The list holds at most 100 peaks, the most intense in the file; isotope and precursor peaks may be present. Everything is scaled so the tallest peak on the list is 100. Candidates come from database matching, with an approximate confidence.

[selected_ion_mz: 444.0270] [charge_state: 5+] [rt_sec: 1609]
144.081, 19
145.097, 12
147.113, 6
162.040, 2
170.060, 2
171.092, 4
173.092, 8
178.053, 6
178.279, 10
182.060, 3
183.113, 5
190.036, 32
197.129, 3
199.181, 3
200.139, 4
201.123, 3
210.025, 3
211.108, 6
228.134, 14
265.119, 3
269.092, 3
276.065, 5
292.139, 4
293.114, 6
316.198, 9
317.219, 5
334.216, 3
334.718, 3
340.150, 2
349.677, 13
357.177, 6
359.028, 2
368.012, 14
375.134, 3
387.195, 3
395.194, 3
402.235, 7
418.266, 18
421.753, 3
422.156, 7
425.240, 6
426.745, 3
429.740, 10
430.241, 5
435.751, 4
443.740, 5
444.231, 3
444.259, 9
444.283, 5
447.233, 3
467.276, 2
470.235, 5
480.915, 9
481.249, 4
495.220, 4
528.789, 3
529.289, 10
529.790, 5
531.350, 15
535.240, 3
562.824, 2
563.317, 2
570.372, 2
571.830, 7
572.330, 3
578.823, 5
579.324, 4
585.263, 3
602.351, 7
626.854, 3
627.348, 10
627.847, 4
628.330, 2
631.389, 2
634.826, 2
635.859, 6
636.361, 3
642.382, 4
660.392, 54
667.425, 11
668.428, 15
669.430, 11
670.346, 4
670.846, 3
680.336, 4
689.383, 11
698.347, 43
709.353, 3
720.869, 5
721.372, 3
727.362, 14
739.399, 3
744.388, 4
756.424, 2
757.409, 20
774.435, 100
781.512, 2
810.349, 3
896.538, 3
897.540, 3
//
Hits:
* YEELQITAGRHGDDLRNTK | 0.90
Molecular formula: C93H150N30O33
Precursor error: +0.2 ppm
Backbone bonds with an ion: 8 of 18
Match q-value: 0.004
Source protein: Keratin, type II cytoskeletal 6B (KRT6B, P04259)
Protein's organism: Homo sapiens
Measured neutral mass: 2215.099 Da
Order not fixed by the main ion series: Y1-E2, Q5-I6, G9-D14, L15-T18
Explained peaks: y1 (147.113), y5 (631.389), y5(2+) (316.198), y11(2+) (634.826), y12(2+) (670.346), y12(3+) (447.233), y13(2+) (720.869), y13(3+) (480.915), b2 (293.114), b3 (422.156), b4 (535.240), y3-NH3(2+) (173.092), a2 (265.119), y13(3+) isotope (481.249), y12(2+) isotope (670.846), y13(2+) isotope (721.372)
Further peaks fit a co-eluting peptide: INELTGIK (2+, m/z 444.26): b2 (228.134), y3 (317.219), b3 (357.177), y4 (418.266), y5 (531.350), b6 (628.330), y6 (660.392), y7 (774.435)

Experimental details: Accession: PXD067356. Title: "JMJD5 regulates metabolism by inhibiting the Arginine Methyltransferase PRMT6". Species in the dataset: Homo sapiens and Mus musculus. Sample details: genotype: JMJD5 catalytically dead mutant. The digesting enzyme was trypsin. MS instrument: Orbitrap Fusion Lumos | fragmentation: HCD.